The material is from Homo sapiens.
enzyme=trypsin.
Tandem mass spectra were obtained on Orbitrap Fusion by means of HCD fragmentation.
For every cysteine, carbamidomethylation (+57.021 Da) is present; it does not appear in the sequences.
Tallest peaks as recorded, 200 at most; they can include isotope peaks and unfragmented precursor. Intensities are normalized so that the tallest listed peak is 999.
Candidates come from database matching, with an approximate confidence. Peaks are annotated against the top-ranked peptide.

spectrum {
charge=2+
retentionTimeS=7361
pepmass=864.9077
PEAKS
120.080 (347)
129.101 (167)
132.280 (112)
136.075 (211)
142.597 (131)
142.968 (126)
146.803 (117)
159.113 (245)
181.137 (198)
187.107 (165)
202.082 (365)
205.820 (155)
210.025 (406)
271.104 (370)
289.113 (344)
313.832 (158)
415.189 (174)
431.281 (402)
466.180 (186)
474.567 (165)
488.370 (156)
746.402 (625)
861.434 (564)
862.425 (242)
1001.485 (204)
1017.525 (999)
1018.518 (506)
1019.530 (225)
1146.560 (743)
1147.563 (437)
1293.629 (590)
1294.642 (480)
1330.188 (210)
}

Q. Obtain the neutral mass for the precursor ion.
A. The calculation (m/z − 1.00728) × 2 returns 1727.801 Da.

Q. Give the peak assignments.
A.
* 120.080 = Imm-F
* 181.137 = y1
* 202.082 = b2
* 271.104 = b3-H2O
* 289.113 = b3
* 431.281 = y3
* 746.402 = y5
* 861.434 = y6
* 1017.525 = y8
* 1146.560 = y9
* 1147.563 = y9 13C
* 1293.629 = y10
* 1294.642 = y10 13C

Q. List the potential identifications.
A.
1. SNSFFEGVDWEHIR(+6) - very high, 99%

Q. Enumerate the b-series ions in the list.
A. b2 and b3.